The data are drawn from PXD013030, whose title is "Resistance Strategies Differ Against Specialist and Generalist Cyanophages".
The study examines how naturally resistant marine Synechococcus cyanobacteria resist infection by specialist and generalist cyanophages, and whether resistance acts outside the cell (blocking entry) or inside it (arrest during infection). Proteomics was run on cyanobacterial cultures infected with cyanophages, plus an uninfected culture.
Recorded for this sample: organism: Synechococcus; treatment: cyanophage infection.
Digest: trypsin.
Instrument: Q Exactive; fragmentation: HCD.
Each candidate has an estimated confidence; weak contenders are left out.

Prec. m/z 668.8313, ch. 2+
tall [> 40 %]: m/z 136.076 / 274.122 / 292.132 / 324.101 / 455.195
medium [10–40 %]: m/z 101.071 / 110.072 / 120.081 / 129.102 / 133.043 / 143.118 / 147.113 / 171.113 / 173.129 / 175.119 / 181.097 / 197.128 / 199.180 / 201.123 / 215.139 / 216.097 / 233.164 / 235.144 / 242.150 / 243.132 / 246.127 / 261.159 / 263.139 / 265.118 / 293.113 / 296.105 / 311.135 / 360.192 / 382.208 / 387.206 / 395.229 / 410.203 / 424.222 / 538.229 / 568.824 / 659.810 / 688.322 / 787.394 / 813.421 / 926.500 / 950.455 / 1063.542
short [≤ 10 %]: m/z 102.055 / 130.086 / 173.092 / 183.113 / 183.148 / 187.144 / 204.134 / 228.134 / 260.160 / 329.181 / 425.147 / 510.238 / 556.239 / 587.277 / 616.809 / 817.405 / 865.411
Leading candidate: C[+57.0215]LIYVTPDAER
Conf.: almost certain, 99%
Also possible: none
Chemical formula: C58H93N15O19S
Calculated monoisotopic mass: 1335.6493 Da
Error: -0.9 ppm
Cleavages seen: 6 of 10
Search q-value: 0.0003
Neutral mass: 1335.648 Da
Order taken from the database: C1-L2, P7-E10
Annotated peaks: 102.055: E immonium; 133.043: a1; 136.076: Y immonium; 175.119: y1; 246.127: a2; 274.122: b2; 387.206: b3; 587.277: y5; 688.322: y6; 787.394: y7; 950.455: y8; 1063.542: y9